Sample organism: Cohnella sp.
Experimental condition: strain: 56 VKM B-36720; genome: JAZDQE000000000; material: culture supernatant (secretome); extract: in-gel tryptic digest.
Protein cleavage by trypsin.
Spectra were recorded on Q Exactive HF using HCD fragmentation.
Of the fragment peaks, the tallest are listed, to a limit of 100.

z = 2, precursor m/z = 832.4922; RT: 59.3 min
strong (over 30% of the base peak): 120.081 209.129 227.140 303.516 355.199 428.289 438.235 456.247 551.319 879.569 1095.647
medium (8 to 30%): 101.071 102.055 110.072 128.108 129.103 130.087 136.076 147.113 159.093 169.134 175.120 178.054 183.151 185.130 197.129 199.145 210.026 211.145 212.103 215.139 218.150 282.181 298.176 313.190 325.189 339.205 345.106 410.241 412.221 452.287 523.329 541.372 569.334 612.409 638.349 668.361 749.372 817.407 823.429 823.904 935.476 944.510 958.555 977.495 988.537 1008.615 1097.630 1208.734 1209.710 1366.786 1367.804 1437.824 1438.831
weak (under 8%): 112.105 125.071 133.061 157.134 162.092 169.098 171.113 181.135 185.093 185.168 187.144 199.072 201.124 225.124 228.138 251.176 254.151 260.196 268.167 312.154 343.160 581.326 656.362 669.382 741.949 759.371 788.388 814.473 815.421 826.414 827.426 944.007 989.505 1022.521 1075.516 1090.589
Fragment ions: 147.113 y1 +K; 218.150 y2 +A; 428.289 y4 +PL; 541.372 y5 +L; 612.409 y6 +A; 879.569 y9 +PAV; 1008.615 y10 +E; 1095.647 y11 +S; 1208.734 y12 +I; 1366.786 y14 +GT; 1437.824 y15 +A; 227.140 b2 +[Acetyl]-LA; 298.176 b3 +A; 355.199 b4 +G; 456.247 b5 +T; 569.334 b6 +I; 656.362 b7 +S; 129.103 y1-H2O; 130.087 y1-NH3; 201.124 y2-NH3; 209.129 b2-H2O; 438.235 b5-H2O; 551.319 b6-H2O; 638.349 b7-H2O; 935.476 b10-H2O; 128.108 a1; 199.145 a2; 157.134 AL-CO internal; 169.098 PA internal; 171.113 AV internal; 183.151 LP-CO internal; 185.130 AL internal; 187.144 TI-CO internal; 197.129 TI-H2O internal; 211.145 LP internal; 215.139 TI internal; 268.167 PAV internal; 282.181 ALP internal; 339.205 PAVA internal; 452.287 PAVAL internal; 102.055 immonium E; 1438.831 y15 isotope
Best hit: [Acetyl]-LAAGTISEPAVALPLAK (85%)
Mods: acetylation on the N-terminus
Monoisotopic mass: 1662.9556 Da
Precursor mass error: +8.5 ppm
Intensity explained: 63%
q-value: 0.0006
From protein: NAD(P)/FAD-dependent oxidoreductase (KB449_34315, A0ABT6TT95)
Protein positions: 50-66
Precursor neutral mass: 1662.970 Da
Residues whose order the peaks leave open: L1-A2, P9-V11, P14-L15